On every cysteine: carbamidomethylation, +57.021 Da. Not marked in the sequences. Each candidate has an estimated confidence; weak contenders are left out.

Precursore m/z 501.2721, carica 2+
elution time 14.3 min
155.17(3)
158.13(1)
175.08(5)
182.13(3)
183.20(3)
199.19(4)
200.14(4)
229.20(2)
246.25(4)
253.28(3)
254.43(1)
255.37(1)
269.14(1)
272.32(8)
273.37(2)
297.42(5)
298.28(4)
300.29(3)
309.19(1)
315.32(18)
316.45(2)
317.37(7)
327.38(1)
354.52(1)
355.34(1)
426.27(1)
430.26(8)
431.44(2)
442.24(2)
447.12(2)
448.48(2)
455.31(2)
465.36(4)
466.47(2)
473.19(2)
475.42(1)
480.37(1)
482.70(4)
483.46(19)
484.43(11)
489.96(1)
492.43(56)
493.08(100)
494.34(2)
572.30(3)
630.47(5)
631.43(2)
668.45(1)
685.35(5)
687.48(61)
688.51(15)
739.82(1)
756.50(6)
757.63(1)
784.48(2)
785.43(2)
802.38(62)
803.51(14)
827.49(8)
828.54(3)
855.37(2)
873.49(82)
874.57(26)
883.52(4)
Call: KADGEALAAR (confidence 99%)
Modified residues: none
Calculated mass: 1000.5302 Da
Error: -0.5 ppm
Bonds covered: 8 of 9
Species: Verticillium longisporum
Observed mass: 1000.530 Da
Assignments: 175.08 y1+ | 182.13 b2-H2O+ | 183.20 b2-NH3+ | 229.20 y2-NH3+ | 246.25 y2+ | 300.29 y3-NH3+ | 315.32 b3+ | 317.37 y3+ | 430.26 y4+ | 431.44 y4+ 13C | 483.46 b5-H2O+ or y5-H2O+ | 492.43 parent-H2O++ | 572.30 b6+ | 630.47 y6+ | 631.43 y6+ 13C | 685.35 b7+ | 687.48 y7+ | 688.51 y7+ 13C | 756.50 b8+ | 757.63 b8+ 13C | 785.43 y8-NH3+ | 802.38 y8+ | 803.51 y8+ 13C | 827.49 b9+ | 828.54 b9+ 13C | 873.49 y9+ | 874.57 y9+ 13C

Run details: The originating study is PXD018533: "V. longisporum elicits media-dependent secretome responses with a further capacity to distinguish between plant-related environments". The sample is from Verticillium longisporum. The study compares the secreted proteins (exoproteome) of the vascular plant pathogen Verticillium longisporum grown in different media, including non-plant media, pectin-rich simulated xylem medium and xylem sap extracted from Brassica napus. Pre-grown mycelium was shifted into each medium for four days, and supernatant proteins were analysed by gel-based label-free LC-MS/MS. Recorded for this sample: strain: Vl43; material: culture supernatant (exoproteome); medium: simulated xylem medium; time: 4 days in test medium after 4 days pre-culture. Enzymatic digestion was performed using trypsin. Measured on LTQ Orbitrap Velos (CID). Low-resolution MS/MS; allow 0.5 m/z on fragment masses.